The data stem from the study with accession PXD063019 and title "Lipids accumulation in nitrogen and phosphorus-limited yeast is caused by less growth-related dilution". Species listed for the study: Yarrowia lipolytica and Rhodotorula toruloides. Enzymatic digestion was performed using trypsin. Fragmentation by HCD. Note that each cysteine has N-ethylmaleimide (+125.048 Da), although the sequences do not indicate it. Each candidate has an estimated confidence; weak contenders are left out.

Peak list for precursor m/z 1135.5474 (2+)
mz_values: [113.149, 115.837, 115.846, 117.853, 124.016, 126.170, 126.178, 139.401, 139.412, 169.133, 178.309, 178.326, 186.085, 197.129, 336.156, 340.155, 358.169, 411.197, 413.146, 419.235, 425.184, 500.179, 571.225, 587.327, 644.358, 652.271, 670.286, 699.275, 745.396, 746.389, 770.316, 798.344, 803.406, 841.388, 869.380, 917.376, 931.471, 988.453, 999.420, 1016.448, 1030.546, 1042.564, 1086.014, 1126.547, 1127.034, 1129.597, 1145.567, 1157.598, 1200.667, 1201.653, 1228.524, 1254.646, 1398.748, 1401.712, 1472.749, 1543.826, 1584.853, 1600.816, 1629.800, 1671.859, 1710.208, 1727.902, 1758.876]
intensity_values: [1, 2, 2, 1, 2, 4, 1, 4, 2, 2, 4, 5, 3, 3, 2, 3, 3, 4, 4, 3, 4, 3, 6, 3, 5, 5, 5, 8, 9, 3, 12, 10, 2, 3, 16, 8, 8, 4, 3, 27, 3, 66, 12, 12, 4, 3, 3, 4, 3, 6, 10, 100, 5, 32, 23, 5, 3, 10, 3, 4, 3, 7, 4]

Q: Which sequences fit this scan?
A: VPCSSAQAFPDPSLTGPAPFR - firm, 99%

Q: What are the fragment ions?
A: {"419.235": "y3", "587.327": "y5", "745.396": "y7", "1042.564": "y10", "1157.598": "y11", "1254.646": "y12", "1401.712": "y13", "1472.749": "y14", "1600.816": "y15", "1671.859": "y16", "1758.876": "y17", "1086.014": "y20++", "197.129": "b2", "425.184": "b3", "670.286": "b6", "798.344": "b7", "869.380": "b8", "1016.448": "b9", "1228.524": "b11", "652.271": "b6-H2O", "999.420": "b9-NH3", "169.133": "a2", "841.388": "a8", "988.453": "a9", "1126.547": "prec-H2O++", "1127.034": "prec-NH3++", "358.169": "internal SAQA", "413.146": "internal PCS", "500.179": "internal PCSS", "699.275": "internal PCSSAQ"}

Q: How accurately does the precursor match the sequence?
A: The calculated m/z comes out at 1135.5492, for an error of -1.5 ppm.

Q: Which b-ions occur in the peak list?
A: b2, b3, b6, b7, b8, b9 and b11.

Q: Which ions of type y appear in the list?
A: y3, y5, y7, y10, y11, y12, y13, y14, y15, y16, y17 and y20.